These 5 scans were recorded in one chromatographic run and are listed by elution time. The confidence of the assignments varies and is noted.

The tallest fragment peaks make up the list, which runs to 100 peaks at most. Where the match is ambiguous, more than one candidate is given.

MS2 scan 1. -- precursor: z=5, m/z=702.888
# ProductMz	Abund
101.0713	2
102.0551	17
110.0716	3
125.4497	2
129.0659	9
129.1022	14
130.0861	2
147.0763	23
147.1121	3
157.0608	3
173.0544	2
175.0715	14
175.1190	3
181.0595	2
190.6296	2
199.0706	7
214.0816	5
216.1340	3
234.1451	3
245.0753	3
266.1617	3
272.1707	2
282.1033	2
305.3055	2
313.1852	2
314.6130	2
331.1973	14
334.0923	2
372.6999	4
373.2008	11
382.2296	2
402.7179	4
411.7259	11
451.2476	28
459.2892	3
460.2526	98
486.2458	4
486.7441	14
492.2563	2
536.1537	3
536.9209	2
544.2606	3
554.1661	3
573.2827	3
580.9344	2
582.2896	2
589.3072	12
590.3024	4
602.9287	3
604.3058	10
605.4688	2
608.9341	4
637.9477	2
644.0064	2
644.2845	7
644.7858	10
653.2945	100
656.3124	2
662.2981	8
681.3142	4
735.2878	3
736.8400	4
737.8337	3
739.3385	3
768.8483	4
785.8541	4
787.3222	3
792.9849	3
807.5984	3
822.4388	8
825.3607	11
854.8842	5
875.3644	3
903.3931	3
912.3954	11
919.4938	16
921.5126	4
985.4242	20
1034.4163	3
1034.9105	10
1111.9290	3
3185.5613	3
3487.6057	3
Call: SSGANTS[+79.9663]KDRPHASGTDGDES[+79.9663]EEDPPEHKPSK picked at isotope +1
Match confidence: 30%
Could also be: SSGANTSKDRPHAS[+79.9663]GTDGDES[+79.9663]EEDPPEHKPSK picked at isotope +1 (confidence 25%); SSGANT[+79.9663]SKDRPHASGTDGDES[+79.9663]EEDPPEHKPSK picked at isotope +1 (confidence 20%); SSGANTSKDRPHASGT[+79.9663]DGDES[+79.9663]EEDPPEHKPSK picked at isotope +1 (confidence 5%); anything else (confidence 20%)
These differ only in where the modification sits.
Neutral mass: 3509.404 Da (M+1 peak)
Explained peaks (first sequence): 147.1121 is y1; 234.1451 is y2; 331.1973 is y3; 459.2892 is y4; 822.4388 is y7; 411.7259 is y7++; 919.4938 is y8; 460.2526 is y8++; 582.2896 is y10++; 175.0715 is b2; 875.3644 is b17++; 602.9287 is b18+++; 129.1022 is y1-H2O; 130.0861 is y1-NH3; 216.1340 is y2-H2O; 313.1852 is y3-H2O; 402.7179 is y7-H2O++; 451.2476 is y8-H2O++; 573.2827 is y10-H2O++; 681.3142 is y12-H3PO4++; 157.0608 is b2-H2O; 214.0816 is b3-H2O; 768.8483 is b16-H3PO4++; 854.8842 is b18-H3PO4++; 912.3954 is b19-H3PO4++; 147.0763 is a2; 101.0713 is GA-CO internal; 129.0659 is GA internal; 173.0544 is DG internal; 245.0753 is DE internal; 266.1617 is HK internal; 492.2563 is PEHK internal; 589.3072 is PPEHK internal; 102.0551 is E immonium; 110.0716 is H immonium

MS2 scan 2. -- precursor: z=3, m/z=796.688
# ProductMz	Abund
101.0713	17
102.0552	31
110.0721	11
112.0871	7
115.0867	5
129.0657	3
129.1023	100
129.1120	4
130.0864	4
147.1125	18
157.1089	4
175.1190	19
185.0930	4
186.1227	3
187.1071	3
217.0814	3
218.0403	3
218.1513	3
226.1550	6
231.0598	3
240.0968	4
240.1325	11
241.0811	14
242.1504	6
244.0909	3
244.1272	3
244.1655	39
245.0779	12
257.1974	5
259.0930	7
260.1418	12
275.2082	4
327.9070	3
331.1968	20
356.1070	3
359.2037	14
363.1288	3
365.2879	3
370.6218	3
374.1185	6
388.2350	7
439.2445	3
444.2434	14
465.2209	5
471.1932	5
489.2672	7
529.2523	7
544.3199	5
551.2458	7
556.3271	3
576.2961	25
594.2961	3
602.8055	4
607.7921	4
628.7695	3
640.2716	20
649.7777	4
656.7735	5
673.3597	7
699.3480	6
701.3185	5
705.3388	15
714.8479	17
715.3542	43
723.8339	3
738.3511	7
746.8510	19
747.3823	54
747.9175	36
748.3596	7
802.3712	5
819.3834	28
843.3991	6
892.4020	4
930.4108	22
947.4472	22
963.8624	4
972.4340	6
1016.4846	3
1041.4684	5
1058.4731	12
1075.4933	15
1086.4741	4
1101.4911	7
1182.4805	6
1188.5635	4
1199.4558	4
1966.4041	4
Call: KMKS[+79.9663]VGDDEELQQNESGTSPK picked at isotope +1
Match confidence: 99%
Formula: C93H156N27O42PS
Neutral mass: 2387.042 Da (M+1 peak)
Residues the ladder does not order: K1-M2, S4-D8, G17-T18
Explained peaks: 147.1125 is y1; 244.1655 is y2; 331.1968 is y3; 489.2672 is y5; 576.2961 is y6; 705.3388 is y7; 819.3834 is y8; 947.4472 is y9; 1075.4933 is y10; 1188.5635 is y11; 723.8339 is y13++; 260.1418 is b2; 388.2350 is b3; 471.1932 is b8++; 1199.4558 is b10; 656.7735 is b11++; 129.1023 is y1-H2O; 130.0864 is y1-NH3; 226.1550 is y2-H2O; 802.3712 is y8-NH3; 930.4108 is y9-NH3; 465.2209 is y9-H2O++; 1058.4731 is y10-NH3; 529.2523 is y10-H2O++; 556.3271 is b5-H3PO4; 843.3991 is b8-H3PO4; 972.4340 is b9-H3PO4; 1101.4911 is b10-H3PO4; 551.2458 is b10-H3PO4++; 607.7921 is b11-H3PO4++; 356.1070 is DEE-H2O internal; 374.1185 is DEE internal; 101.0713 is Q immonium; 102.0552 is E immonium

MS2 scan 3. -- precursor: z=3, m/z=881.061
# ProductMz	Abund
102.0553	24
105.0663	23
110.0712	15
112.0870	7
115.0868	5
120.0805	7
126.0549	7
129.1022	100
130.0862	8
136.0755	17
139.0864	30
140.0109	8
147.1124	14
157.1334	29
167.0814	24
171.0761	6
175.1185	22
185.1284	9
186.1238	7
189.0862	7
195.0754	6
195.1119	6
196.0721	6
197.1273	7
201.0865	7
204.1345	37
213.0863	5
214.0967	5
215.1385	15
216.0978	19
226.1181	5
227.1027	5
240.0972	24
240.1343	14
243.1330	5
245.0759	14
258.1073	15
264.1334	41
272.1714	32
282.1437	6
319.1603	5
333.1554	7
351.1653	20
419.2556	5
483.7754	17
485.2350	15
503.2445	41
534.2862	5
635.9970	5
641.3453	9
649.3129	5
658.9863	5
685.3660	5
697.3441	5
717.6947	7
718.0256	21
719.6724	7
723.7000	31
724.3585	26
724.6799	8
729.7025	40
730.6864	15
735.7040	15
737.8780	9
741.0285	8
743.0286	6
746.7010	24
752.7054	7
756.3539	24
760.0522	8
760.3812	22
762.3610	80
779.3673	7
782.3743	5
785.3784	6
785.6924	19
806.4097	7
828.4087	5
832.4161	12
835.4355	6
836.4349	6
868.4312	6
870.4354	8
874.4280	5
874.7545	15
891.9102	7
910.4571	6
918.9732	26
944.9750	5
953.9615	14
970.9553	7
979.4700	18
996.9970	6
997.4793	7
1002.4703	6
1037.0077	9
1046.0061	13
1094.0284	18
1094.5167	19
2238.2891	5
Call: TSS[+79.9663]PPSS[+79.9663]PQHSPALRDFGKPSDGK picked at isotope +1
Match confidence: 90%
Could also be: TS[+79.9663]SPPSS[+79.9663]PQHSPALRDFGKPSDGK picked at isotope +1 (confidence 5%)
These differ only in where the modification sits.
Formula: C106H168N32O43P2
Neutral mass: 2640.161 Da (M+1 peak)
Residues the ladder does not order: T1-S2, S11-D16, F17-K19, P20-S21
Explained peaks (first sequence): 147.1124 is y1; 204.1345 is y2; 319.1603 is y3; 503.2445 is y5; 835.4355 is y8; 737.8780 is y14++; 806.4097 is y15++; 870.4354 is y16++; 918.9732 is y17++; 1002.4703 is y18++; 1046.0061 is y19++; 1094.5167 is y20++; 762.3610 is y21+++; 189.0862 is b2; 129.1022 is y1-H2O; 130.0862 is y1-NH3; 186.1238 is y2-H2O; 485.2350 is y5-H2O; 685.3660 is y13-H2O++; 910.4571 is y17-NH3++; 996.9970 is y19-H3PO4++; 171.0761 is b2-H2O; 258.1073 is b3-H3PO4; 110.0712 is H immonium; 112.0870 is R-NH3 immonium; 120.0805 is F immonium; 836.4349 is y8 iso1

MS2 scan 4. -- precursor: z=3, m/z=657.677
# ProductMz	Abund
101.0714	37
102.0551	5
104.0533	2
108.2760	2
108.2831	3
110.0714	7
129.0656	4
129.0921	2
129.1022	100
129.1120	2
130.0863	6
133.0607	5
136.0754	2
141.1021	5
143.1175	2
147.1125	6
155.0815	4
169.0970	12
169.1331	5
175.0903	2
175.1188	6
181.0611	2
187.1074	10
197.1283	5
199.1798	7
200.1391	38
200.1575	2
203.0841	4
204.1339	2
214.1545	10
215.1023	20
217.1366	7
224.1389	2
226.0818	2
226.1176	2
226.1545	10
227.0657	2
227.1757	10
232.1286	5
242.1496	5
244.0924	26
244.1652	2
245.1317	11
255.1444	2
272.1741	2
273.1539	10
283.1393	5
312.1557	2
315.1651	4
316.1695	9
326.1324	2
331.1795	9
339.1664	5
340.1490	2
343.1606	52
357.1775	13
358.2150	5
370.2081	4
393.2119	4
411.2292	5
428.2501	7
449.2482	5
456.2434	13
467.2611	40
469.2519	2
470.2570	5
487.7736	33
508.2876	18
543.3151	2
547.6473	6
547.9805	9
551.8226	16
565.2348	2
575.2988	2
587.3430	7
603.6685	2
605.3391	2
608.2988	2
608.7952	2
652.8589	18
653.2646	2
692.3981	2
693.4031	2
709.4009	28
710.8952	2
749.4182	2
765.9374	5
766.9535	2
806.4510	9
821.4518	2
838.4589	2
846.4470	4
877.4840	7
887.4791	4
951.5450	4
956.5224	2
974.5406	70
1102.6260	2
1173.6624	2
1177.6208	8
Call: none found
Neutral mass: 1970.009 Da

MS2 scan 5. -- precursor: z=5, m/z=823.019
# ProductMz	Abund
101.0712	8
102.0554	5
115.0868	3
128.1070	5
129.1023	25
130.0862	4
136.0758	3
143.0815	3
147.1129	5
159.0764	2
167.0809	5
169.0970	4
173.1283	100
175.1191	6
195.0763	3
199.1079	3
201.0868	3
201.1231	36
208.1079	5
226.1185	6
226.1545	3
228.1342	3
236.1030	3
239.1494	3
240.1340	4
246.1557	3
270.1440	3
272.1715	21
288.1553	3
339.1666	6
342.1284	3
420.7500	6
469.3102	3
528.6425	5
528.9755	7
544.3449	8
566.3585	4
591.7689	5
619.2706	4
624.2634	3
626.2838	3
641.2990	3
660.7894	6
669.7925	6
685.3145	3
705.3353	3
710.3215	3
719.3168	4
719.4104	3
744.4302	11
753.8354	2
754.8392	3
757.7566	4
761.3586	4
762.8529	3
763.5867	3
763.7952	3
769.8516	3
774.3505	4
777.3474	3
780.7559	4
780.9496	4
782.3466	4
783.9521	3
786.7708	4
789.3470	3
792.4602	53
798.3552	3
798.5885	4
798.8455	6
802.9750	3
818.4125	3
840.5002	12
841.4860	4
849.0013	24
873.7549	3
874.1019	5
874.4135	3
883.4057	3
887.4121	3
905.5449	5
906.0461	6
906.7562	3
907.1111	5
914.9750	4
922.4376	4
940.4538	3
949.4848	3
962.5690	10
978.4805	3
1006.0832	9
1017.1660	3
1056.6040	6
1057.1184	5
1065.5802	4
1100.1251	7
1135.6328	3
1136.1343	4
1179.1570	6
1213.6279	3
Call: TVSS[+79.9663]PPTS[+79.9663]PRPGSAATVSASTSNIIPPRHQKPAGAPATKK picked at isotope +1
Match confidence: 35%
Could also be: TVSS[+79.9663]PPTSPRPGS[+79.9663]AATVSASTSNIIPPRHQKPAGAPATKK picked at isotope +1 (confidence 10%); TVSSPPTS[+79.9663]PRPGS[+79.9663]AATVSASTSNIIPPRHQKPAGAPATKK picked at isotope +1 (confidence 10%); TVSS[+79.9663]PPTSPRPGSAAT[+79.9663]VSASTSNIIPPRHQKPAGAPATKK picked at isotope +1 (confidence 5%); anything else (confidence 40%)
These differ only in where the modification sits.
Neutral mass: 4110.059 Da (M+1 peak)
Explained peaks (first sequence): 147.1129 is y1; 544.3449 is y5; 840.5002 is y9; 420.7500 is y9++; 792.4602 is y15++; 528.6425 is y15+++; 849.0013 is y16++; 905.5449 is y17++; 962.5690 is y18++; 1006.0832 is y19++; 1056.6040 is y20++; 1100.1251 is y21++; 1135.6328 is y22++; 1179.1570 is y23++; 201.1231 is b2; 288.1553 is b3; 129.1023 is y1-H2O; 130.0862 is y1-NH3; 783.9521 is y15-NH3++; 270.1440 is b3-H2O; 173.1283 is a2; 115.0868 is AA-CO internal; 143.0815 is AA internal; 159.0764 is SA internal; 169.0970 is PA internal; 199.1079 is PT internal; 226.1185 is PAG internal; 226.1545 is KP internal; 228.1342 is NI internal; 240.1340 is APA internal; 744.4302 is PPRHQK internal; 101.0712 is Q immonium; 528.9755 is y15+++ iso1; 906.0461 is y17++ iso1; 1136.1343 is y22++ iso1

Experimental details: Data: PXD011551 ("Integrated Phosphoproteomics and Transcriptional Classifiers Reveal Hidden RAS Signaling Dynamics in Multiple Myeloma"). The origin of the sample is Homo sapiens. Conditions of this sample: health: multiple myeloma; strain: AMO-1; extract: phosphopeptide enrichment (Fe3+-IMAC). The proteins had been digested by trypsin. Fragmentation: HCD; instrument: Q Exactive Plus.